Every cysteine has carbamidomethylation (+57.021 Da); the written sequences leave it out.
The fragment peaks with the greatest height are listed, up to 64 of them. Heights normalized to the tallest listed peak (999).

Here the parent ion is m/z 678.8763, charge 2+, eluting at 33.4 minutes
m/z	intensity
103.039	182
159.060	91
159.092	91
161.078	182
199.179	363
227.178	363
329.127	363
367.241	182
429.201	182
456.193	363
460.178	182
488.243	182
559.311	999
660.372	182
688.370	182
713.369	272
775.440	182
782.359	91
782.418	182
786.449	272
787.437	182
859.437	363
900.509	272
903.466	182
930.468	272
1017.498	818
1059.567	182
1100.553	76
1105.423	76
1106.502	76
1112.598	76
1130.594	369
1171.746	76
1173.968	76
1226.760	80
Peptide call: IILSAWNPSDLK (90%)
Monoisotopic mass: 1355.7449 Da | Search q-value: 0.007 | Protein: Bifunctional dihydrofolate reductase-thymidylate synthase (LOC101514182, A0A1S3ECV4) | Residues: 394-405 | Precursor neutral mass: 1355.738 Da
Annotated peaks: 559.311: y5+, 1017.498: y9+, 1130.594: y10+, 199.179: a2+, 227.178: b2+, 859.437: y7+, 930.468: y8+, 159.092: imm W, 1112.598: y10-H2O+

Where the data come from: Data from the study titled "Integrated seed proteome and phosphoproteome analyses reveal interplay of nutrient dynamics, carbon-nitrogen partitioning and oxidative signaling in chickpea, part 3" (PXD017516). Sampled organism(s): Cicer arietinum. Digested with trypsin. Spectrometer: TripleTOF 6600.